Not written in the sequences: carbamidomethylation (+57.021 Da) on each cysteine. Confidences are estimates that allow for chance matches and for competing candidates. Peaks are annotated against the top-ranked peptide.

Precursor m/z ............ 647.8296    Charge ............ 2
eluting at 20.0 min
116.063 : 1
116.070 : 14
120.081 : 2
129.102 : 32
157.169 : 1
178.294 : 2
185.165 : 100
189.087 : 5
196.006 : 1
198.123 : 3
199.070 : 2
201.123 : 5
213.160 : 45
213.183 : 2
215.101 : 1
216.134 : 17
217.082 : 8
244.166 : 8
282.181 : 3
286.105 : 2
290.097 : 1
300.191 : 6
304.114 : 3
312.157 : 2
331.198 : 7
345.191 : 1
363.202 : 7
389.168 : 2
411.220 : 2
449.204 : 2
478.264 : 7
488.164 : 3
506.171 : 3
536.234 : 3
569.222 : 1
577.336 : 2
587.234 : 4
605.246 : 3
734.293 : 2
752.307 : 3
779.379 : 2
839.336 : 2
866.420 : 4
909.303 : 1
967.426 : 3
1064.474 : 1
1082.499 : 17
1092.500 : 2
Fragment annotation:
y(1) 116.070
imm F 120.081
a(2) 185.165
internal-SE-CO 189.087
internal-SK-H2O 198.123
internal-SE-H2O 199.070
internal-LS 201.123
b(2) 213.160
internal-DV 215.101
internal-SK 216.134
internal-SE 217.082
y(2) 244.166
b(3)-H2O 282.181
internal-SES-H2O 286.105
internal-SSD 290.097
b(3) 300.191
internal-SES 304.114
y(3) 331.198
internal-FSK-H2O 345.191
internal-FSK 363.202
internal-SSDV 389.168
b(4)-H2O 411.220
internal-SDVF 449.204
y(4) 478.264
y(5) 577.336
y(8) 866.420
y(10) 1082.499
Best match: VLSESSDVFSKP
Confidence: near certain, 99%
Competing matches: none
PTMs: none | Chemical formula: C57H91N13O21 | Precursor error: -0.5 ppm | Explained intensity: 78% | Cleavages seen: 8 of 11 | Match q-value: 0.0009 | Observed mass: 1293.645 Da | Residues whose order the peaks leave open: V1-L2, S5-D7

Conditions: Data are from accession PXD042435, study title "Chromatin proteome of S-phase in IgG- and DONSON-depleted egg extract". The sample was taken from Xenopus laevis. Sample conditions: material: egg extract replicating chromatin; fraction: band 08. Cleaved with trypsin. Source instrument: Orbitrap Fusion Lumos.